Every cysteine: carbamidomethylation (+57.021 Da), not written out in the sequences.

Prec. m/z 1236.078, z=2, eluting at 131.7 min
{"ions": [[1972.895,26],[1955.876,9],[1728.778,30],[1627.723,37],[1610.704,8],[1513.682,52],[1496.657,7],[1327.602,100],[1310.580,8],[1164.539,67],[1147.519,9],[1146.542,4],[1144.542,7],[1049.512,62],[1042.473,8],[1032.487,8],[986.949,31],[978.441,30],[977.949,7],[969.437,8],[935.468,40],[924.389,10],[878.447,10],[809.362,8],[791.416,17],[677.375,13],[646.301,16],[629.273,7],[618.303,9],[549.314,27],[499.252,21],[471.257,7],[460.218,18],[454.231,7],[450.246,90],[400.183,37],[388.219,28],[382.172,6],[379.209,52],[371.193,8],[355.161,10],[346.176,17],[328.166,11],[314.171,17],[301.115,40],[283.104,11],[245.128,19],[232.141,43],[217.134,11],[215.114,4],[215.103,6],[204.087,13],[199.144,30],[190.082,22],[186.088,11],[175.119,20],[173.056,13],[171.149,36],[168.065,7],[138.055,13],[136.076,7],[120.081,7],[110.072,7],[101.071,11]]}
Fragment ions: y1 = 175.119; y2 = 232.141; y3 = 379.209; y4 = 450.246; y5 = 549.314; y6 = 677.375; y7 = 791.416; y8 = 878.447; y9 = 935.468; y10 = 1049.512; y11 = 1164.539; y12 = 1327.602; y13 = 1513.682; y14 = 1627.723; y15 = 1728.778; y17 = 1972.895; y17^2 = 986.949; b2 = 199.144; b3 = 314.171; b4 = 371.193; b5 = 499.252; b10 = 1144.542; y2-NH3 = 215.114; y10-NH3 = 1032.487; y11-NH3 = 1147.519; y12-NH3 = 1310.580; y13-NH3 = 1496.657; y14-NH3 = 1610.704; y17-NH3 = 1955.876; y17-H2O^2 = 977.949; y17-NH3^2 = 978.441; y18-NH3^2 = 1042.473; a2 = 171.149; a5 = 471.257; internal DG = 173.056; internal GQ = 186.088; internal VD = 215.103; internal PF-CO = 217.134; internal PF = 245.128; internal DGQ = 301.115; internal PFT-H2O = 328.166; internal PFT = 346.176; internal VDGQ = 400.183; internal PFTN = 460.218; internal PFTNW = 646.301; internal PFTNWY = 809.362; Imm-Q = 101.071; Imm-F = 120.081; Imm-Y = 136.076
Possible sequences:
1. VVDGQPFTNWYDNGSNQVAFGR	99%
Modified residues: none
Matched intensity: 88%
Cleavages seen: 19 of 21
Residues whose order the peaks leave open: P6-F7

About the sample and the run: The biological material was derived from Homo sapiens. Saliva lysed in guanidine/TCEP/chloroacetamide, heated, sonicated, digested with LysC and trypsin, C18 Sep-Pak desalted; 2 h nano-LC on 50 cm C18 column, Q Exactive HF, positive mode, top12 DDA HCD. Recorded for this sample: material: stimulated saliva; extract: LysC and trypsin digest; method: nano-LC C18 reversed phase, Q Exactive HF, top12 DDA HCD. Fragment ions were generated by HCD.